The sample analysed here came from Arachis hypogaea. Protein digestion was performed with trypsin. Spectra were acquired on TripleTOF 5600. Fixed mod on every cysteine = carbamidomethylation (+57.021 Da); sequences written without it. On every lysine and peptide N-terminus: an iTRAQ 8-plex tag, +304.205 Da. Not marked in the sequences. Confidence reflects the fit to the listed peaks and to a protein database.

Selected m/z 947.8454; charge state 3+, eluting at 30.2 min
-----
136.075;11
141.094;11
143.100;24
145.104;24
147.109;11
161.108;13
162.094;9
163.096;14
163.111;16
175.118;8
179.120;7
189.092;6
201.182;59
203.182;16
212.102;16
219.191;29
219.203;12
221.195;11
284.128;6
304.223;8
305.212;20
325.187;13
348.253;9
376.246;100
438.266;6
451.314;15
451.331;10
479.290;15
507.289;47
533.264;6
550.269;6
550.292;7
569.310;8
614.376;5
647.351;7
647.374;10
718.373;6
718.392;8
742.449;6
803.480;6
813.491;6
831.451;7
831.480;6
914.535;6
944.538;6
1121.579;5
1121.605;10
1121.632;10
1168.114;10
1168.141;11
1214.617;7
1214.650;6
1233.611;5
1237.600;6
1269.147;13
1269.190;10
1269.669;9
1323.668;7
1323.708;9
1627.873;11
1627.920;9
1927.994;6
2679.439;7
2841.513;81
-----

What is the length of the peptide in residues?
Its length is 21 residues.

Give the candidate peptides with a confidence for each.
AMPNILMLRPADGNETAGAYK (0.99)

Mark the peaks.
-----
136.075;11 [immonium Y]
141.094;11 [unassigned]
143.100;24 [unassigned]
145.104;24 [unassigned]
147.109;11 [unassigned]
161.108;13 [unassigned]
162.094;9 [unassigned]
163.096;14 [unassigned]
163.111;16 [unassigned]
175.118;8 [unassigned]
179.120;7 [unassigned]
189.092;6 [unassigned]
201.182;59 [unassigned]
203.182;16 [unassigned]
212.102;16 [unassigned]
219.191;29 [unassigned]
219.203;12 [unassigned]
221.195;11 [unassigned]
284.128;6 [unassigned]
304.223;8 [unassigned]
305.212;20 [tag ion]
325.187;13 [internal-PNI]
348.253;9 [a1]
376.246;100 [b1]
438.266;6 [internal-PNIL]
451.314;15 [y1]
451.331;10 [unassigned]
479.290;15 [a2]
507.289;47 [b2]
533.264;6 [unassigned]
550.269;6 [unassigned]
550.292;7 [unassigned]
569.310;8 [internal-PNILM]
614.376;5 [y2]
647.351;7 [unassigned]
647.374;10 [unassigned]
718.373;6 [unassigned]
718.392;8 [b4]
742.449;6 [y4]
803.480;6 [unassigned]
813.491;6 [y5]
831.451;7 [unassigned]
831.480;6 [b5]
914.535;6 [y6]
944.538;6 [b6]
1121.579;5 [unassigned]
1121.605;10 [unassigned]
1121.632;10 [unassigned]
1168.114;10 [y19^2]
1168.141;11 [unassigned]
1214.617;7 [y9]
1214.650;6 [unassigned]
1233.611;5 [unassigned]
1237.600;6 [unassigned]
1269.147;13 [unassigned]
1269.190;10 [unassigned]
1269.669;9 [unassigned]
1323.668;7 [unassigned]
1323.708;9 [unassigned]
1627.873;11 [unassigned]
1627.920;9 [b12]
1927.994;6 [b15]
2679.439;7 [unassigned]
2841.513;81 [parent]
-----

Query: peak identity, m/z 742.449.
The ion y4 gives the peak at m/z 742.449; it corresponds to the last 4 residues (GAYK), charge 1+.

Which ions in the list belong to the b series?
b1, b2, b4, b5, b6, b12 and b15.